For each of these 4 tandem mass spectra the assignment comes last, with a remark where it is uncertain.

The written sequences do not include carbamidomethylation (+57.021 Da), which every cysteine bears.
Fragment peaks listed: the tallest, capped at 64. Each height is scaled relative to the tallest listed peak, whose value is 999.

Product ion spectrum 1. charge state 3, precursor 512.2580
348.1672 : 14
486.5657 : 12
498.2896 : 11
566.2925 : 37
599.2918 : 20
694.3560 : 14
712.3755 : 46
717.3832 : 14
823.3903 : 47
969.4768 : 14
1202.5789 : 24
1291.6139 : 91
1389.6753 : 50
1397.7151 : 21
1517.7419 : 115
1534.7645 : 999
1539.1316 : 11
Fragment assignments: {"599.29": "y4", "712.38": "y5", "969.48": "y7", "1397.72": "y10", "566.29": "b4", "348.17": "b5^2", "823.39": "b6", "1202.58": "b9", "1534.76": "precursor"}
Best match: HVK(hib)DEQIEHWK (80%); or anything else (20%)

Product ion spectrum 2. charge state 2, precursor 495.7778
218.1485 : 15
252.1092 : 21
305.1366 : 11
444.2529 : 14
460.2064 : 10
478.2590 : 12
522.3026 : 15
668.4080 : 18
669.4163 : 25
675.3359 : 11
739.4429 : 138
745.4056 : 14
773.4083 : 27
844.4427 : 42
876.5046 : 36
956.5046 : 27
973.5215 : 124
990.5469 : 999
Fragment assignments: {"218.15": "y2", "668.41": "y5", "739.44": "y6", "876.50": "y7", "252.11": "b2", "460.21": "b4", "773.41": "b6", "844.44": "b7", "305.14": "b3-H2O", "745.41": "a6", "990.55": "precursor", "522.30": "internal AHK(hib)V"}
Best match: NHAHK(hib)VAK (90%)

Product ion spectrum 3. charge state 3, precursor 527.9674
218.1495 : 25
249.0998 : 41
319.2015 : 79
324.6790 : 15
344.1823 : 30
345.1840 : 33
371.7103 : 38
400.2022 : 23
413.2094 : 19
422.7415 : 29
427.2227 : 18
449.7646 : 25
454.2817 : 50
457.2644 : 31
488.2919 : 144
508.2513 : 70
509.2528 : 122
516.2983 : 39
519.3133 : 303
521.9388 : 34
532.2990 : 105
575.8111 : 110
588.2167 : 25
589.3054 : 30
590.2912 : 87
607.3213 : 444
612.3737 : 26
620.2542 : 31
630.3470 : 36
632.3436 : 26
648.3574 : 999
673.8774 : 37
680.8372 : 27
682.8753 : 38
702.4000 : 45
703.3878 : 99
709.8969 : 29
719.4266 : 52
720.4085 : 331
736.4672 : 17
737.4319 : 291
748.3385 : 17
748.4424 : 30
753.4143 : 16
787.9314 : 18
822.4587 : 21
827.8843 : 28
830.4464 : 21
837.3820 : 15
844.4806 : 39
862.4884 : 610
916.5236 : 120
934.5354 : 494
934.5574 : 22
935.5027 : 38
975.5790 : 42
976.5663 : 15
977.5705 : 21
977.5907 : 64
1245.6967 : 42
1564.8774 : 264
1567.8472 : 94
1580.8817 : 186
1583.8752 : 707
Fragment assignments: {"218.15": "y2", "319.20": "y3", "519.31": "y5", "648.36": "y6", "324.68": "y6^2", "862.49": "y7", "975.58": "y8", "488.29": "y8^2", "508.25": "b4", "607.32": "b5", "720.41": "b6", "934.54": "b7", "532.30": "b8^2", "575.81": "b9^2", "632.34": "b10^2", "682.88": "b11^2", "630.35": "y6-H2O", "844.48": "y7-H2O", "422.74": "y7-H2O^2", "249.10": "b2-NH3", "589.31": "b5-H2O", "590.29": "b5-NH3", "702.40": "b6-H2O", "703.39": "b6-NH3", "916.52": "b7-H2O", "1245.70": "b10-H2O", "673.88": "b11-H2O^2", "344.18": "internal K(hib)E", "457.26": "internal LK(hib)E"}
Best match: QHIEVLK(hib)ESLTAK (90%)

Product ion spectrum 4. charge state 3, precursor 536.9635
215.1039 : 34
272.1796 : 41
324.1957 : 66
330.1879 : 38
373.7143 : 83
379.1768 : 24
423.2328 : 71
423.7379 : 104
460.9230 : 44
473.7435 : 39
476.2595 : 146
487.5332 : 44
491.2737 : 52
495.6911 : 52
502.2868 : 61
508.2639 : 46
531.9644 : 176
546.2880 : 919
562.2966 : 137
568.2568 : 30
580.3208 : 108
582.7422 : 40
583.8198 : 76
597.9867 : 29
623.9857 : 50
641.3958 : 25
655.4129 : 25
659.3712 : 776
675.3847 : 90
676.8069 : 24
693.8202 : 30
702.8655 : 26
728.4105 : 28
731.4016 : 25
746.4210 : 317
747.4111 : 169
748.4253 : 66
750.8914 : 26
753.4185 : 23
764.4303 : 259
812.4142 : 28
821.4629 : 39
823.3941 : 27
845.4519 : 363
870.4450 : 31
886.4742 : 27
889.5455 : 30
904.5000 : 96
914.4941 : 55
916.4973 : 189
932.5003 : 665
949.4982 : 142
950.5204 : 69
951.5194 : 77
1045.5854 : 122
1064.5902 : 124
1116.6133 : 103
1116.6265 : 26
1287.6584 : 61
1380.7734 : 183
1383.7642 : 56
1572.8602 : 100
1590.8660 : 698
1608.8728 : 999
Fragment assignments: {"546.29": "y5", "659.37": "y6", "330.19": "y6^2", "845.45": "y7", "423.23": "y7^2", "916.50": "y8", "583.82": "y10^2", "1380.77": "y11", "460.92": "y11^3", "764.43": "b6", "950.52": "b7", "731.40": "y12-H2O^2", "562.30": "b4-H2O", "675.38": "b5-H2O", "746.42": "b6-H2O", "747.41": "b6-NH3", "373.71": "b6-H2O^2", "932.50": "b7-H2O", "1045.59": "b8-H2O", "1116.63": "b9-H2O", "1608.87": "precursor", "508.26": "internal HIAW", "951.52": "b7 iso1"}
Best match: EVK(hib)HIAWLAEQAK (90%)

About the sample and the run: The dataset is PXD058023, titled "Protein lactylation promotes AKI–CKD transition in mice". The sample was taken from Mus musculus. The study asks whether protein lactylation drives the transition from acute kidney injury to chronic kidney disease in mice. Severe and moderate ischemic AKI models (35 or 25 min bilateral renal ischemia) were compared, and the lactylome of kidney tissue was profiled over time after injury. Proteins were proteolysed with trypsin. Mass spectrometer: timsTOF Pro. Where isotope peaks gave a fragment's charge, it was converted to its singly charged m/z.